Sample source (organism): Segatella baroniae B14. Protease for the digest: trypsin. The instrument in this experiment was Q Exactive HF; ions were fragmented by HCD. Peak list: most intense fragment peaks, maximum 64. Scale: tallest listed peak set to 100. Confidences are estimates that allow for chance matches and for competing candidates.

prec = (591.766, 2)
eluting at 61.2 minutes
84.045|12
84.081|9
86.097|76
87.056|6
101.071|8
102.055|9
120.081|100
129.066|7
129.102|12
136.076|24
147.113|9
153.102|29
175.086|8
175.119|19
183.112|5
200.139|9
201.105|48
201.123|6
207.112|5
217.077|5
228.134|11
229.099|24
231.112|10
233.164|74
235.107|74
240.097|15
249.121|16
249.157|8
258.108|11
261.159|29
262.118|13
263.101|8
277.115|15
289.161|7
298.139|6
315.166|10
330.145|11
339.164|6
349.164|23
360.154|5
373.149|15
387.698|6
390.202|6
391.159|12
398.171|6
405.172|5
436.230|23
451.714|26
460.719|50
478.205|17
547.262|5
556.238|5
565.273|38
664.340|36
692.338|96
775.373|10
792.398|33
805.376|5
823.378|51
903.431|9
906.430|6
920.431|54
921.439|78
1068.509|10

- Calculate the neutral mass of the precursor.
  From (m/z − 1.00728) × 2 we get 1181.517 Da.

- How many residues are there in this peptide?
  9 residues.

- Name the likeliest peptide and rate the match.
  DFPMTLEC(pam)R
How sure: strong, 90%

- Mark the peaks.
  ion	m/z
y1	175.119
y2	349.164
y3	478.205
y5	692.338
y6	823.378
y7	920.431
y7 2+	460.719
b2	263.101
b3	360.154
y7-H2O 2+	451.714
a2	235.107
internal PM-CO	201.105
internal PM	229.099
internal PMT	330.145
immonium E-H2O	84.045
immonium L/I	86.097
immonium E	102.055
immonium F	120.081

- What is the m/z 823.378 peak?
  The peak at m/z 823.378 is y6: the last 6 residues (MTLECR), charge 1+.

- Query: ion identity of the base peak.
  The peak at m/z 120.081 is immonium F: the immonium ion of phenylalanine.